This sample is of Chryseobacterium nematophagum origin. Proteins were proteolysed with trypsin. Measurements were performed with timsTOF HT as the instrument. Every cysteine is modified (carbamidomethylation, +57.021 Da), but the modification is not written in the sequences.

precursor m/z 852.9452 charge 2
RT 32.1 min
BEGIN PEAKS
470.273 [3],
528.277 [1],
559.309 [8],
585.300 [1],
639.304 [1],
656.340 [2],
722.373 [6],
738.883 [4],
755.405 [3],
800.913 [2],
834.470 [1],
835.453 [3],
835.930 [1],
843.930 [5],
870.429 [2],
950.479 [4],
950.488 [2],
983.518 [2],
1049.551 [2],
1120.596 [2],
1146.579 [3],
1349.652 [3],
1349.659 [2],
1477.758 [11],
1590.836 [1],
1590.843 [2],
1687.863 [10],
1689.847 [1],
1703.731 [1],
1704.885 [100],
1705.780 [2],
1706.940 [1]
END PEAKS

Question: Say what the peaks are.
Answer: y5+ 559.31, y6+ 722.37, y7+ 835.45, y8+ 950.48, y9+ 1049.55, y10+ 1120.60, y12+ 1349.66, y13+ 1477.76, y14+ 1590.84, b4+ 470.27, b5+ 585.30, b6+ 656.34, b7+ 755.41, b8+ 870.43, b9+ 983.52, b10+ 1146.58, b6-NH3+ 639.30, precursor+ 1704.89

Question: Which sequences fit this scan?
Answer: NLKNDAVDIYPSQ[+0.9840]VK, very likely

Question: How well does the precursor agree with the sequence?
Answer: Theoretical m/z = 852.9438, thus error = +1.7 ppm.

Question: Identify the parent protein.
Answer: T9SS C-terminal target domain-containing protein (D1632_17685, A0A3M7L5X6), residues 200 to 214.